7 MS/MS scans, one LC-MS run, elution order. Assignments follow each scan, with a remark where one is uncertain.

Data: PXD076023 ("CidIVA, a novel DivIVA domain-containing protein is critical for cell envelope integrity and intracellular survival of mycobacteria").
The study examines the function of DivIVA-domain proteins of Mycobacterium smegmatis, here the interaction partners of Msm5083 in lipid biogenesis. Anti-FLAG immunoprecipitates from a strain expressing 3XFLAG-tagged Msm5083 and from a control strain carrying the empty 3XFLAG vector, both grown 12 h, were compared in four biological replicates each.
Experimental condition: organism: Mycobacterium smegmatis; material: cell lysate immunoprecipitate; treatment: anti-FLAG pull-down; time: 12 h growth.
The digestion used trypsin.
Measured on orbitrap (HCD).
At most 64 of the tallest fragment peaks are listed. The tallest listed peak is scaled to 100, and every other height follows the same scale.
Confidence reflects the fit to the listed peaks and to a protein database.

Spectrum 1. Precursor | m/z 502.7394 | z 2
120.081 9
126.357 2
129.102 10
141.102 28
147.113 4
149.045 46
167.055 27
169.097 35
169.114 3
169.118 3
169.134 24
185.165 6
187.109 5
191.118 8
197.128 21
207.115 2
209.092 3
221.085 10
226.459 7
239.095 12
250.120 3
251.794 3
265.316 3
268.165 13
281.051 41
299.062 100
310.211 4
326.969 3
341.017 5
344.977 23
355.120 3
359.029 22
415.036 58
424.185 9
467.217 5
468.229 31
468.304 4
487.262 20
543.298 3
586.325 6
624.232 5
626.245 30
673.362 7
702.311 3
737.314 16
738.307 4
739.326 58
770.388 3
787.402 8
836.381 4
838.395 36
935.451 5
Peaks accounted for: 129.102 -> y1-H2O, 141.102 -> a2, 147.113 -> y1, 169.097 -> b2, 268.165 -> b3, 467.217 -> y8++, 737.314 -> y6, 836.381 -> y7
Hits:
1) APVDECKDK: 0.50

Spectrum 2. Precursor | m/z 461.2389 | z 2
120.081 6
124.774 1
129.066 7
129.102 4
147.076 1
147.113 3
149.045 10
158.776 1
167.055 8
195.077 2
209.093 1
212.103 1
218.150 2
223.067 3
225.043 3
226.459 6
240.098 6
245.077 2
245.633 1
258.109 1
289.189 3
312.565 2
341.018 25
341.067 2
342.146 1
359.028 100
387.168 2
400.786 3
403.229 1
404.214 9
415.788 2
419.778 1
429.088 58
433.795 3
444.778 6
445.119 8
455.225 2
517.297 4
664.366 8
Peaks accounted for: 120.081 -> immonium F, 129.102 -> y1-H2O, 147.113 -> y1, 218.150 -> y2, 240.098 -> b2-H2O, 258.109 -> b2, 289.189 -> y3, 387.168 -> b3-H2O, 404.214 -> y4, 517.297 -> y5, 664.366 -> y6
Hits:
1) EQFIDAAK: 0.90
Monoisotopic mass: 920.4603 Da; Mass error: +3.1 ppm

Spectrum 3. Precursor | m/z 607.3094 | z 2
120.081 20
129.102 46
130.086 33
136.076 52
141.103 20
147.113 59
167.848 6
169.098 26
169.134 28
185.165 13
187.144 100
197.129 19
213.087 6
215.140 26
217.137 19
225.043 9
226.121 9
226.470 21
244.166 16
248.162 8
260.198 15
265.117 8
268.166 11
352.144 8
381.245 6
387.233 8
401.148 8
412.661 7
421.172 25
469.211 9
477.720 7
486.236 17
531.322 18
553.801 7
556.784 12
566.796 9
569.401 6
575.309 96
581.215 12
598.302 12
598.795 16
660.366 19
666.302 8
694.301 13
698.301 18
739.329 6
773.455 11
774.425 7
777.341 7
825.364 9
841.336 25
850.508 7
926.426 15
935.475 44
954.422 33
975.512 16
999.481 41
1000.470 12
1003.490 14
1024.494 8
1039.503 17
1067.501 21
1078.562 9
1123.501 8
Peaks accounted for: 129.102 -> y1-H2O, 130.086 -> y1-NH3, 147.113 -> y1, 187.144 -> a2, 197.129 -> b2-H2O, 215.140 -> b2, 260.198 -> y2, 352.144 -> b3, 556.784 -> y9++, 569.401 -> y5-CH4SO, 575.309 -> prec-CH4SO++, 581.215 -> b5, 598.302 -> prec-H2O++, 598.795 -> prec-NH3++, 666.302 -> a6, 694.301 -> b6, 777.341 -> b7-CH4SO, 841.336 -> b7, 926.426 -> a8, 935.475 -> y8-CH4SO, 954.422 -> b8, 999.481 -> y8, 1039.503 -> a9, 1067.501 -> b9
Hits:
1) TLDNDIM(ox)LIK and a sodium ion in place of a proton (+21.982 Da), position not fixed by the fragments: 0.90

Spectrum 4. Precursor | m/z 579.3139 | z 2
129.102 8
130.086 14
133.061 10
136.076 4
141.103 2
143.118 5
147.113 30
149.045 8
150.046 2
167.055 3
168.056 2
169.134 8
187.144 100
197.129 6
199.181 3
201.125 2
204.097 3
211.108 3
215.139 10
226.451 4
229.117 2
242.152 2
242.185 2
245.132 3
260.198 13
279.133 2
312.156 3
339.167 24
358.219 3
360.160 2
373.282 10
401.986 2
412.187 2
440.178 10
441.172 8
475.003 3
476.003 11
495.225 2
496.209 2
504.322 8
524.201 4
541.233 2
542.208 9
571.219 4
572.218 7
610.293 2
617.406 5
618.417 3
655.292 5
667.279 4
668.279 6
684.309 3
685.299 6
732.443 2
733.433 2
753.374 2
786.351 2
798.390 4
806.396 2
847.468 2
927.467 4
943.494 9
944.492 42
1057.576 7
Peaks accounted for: 129.102 -> y1-H2O, 130.086 -> y1-NH3, 147.113 -> y1, 187.144 -> a2, 197.129 -> b2-H2O, 201.125 -> int. DI-CO, 211.108 -> int. LD(-h2o), 215.139 -> b2, 229.117 -> int. DI, 242.185 -> y2-H2O, 245.132 -> int. IM, 260.198 -> y2, 312.156 -> b3, 358.219 -> int. IML, 360.160 -> int. DIM, 373.282 -> y3, 440.178 -> int. LD(-h2o)ND, 504.322 -> y4, 524.201 -> b5-NH3, 541.233 -> b5, 617.406 -> y5, 943.494 -> y8
Hits:
1) TLD(-h2o)NDIMLIK: 0.80
2) TLDND(-h2o)IMLIK: 0.05
The site of the modification is ambiguous.

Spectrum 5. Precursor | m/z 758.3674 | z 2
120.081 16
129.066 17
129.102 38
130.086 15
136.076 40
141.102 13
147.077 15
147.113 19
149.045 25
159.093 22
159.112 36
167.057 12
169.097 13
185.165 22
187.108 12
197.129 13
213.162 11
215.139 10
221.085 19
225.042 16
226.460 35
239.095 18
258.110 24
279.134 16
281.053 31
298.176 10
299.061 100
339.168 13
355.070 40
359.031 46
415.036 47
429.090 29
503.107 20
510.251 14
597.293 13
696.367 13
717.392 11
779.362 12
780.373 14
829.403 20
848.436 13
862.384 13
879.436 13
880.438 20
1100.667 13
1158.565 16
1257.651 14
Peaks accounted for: 129.102 -> y1-H2O, 130.086 -> y1-NH3, 136.076 -> immonium Y, 147.113 -> y1, 258.110 -> b2, 339.168 -> b3-H2O, 510.251 -> y4, 597.293 -> y5, 696.367 -> y6, 1158.565 -> y10, 1257.651 -> y11
Hits:
1) EQVADYLVSYAEK at M+1: 0.90
Monoisotopic mass: 1513.7300 Da

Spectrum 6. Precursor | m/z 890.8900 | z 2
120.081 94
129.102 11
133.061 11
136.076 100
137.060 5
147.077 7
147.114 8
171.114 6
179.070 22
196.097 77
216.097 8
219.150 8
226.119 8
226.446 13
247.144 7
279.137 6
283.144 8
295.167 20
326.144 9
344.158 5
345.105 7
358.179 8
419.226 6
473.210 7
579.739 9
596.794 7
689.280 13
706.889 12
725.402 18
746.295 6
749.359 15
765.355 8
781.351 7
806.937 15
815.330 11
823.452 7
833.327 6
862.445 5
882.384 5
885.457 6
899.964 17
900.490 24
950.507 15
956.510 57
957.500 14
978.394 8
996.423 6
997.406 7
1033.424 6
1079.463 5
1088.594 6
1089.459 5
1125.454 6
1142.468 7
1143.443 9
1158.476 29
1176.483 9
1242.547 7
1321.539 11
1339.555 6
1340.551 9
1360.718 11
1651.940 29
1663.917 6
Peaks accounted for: 120.081 -> immonium F, 136.076 -> immonium Y, 216.097 -> b2, 295.167 -> y2, 326.144 -> b3-H2O, 344.158 -> b3, 358.179 -> int. PIM(ox), 473.210 -> int. PIM(ox)D, 689.280 -> int. PIM(ox)DTD, 749.359 -> y6, 882.384 -> prec-NH3++, 1089.459 -> b10, 1158.476 -> b11-H2O, 1176.483 -> b11, 1321.539 -> b12-H2O, 1339.555 -> b12, 1340.551 -> y11
Hits:
1) NTQPIM(ox)DTDGSYFIY: 0.98
Monoisotopic mass: 1779.7662 Da; Mass error: -0.4 ppm

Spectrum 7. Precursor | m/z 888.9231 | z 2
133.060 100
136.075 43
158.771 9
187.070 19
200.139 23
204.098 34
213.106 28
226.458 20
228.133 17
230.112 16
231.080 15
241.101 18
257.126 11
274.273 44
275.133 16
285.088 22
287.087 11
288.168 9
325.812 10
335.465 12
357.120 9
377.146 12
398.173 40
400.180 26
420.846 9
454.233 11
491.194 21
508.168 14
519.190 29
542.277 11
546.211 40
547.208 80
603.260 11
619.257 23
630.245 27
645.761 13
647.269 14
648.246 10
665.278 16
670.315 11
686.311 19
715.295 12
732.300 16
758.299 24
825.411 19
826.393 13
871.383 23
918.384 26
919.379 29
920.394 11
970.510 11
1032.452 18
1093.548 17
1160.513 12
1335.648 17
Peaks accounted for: 133.060 -> y1, 136.075 -> immonium Y, 187.070 -> y2-NH3, 204.098 -> y2, 275.133 -> y3, 357.120 -> b3, 619.257 -> b5, 715.295 -> b6-H2O, 919.379 -> b7, 1032.452 -> b8, 1160.513 -> b9
Hits:
1) VC(cam)N(-nh3)YVNWIQQTIAAN: 0.70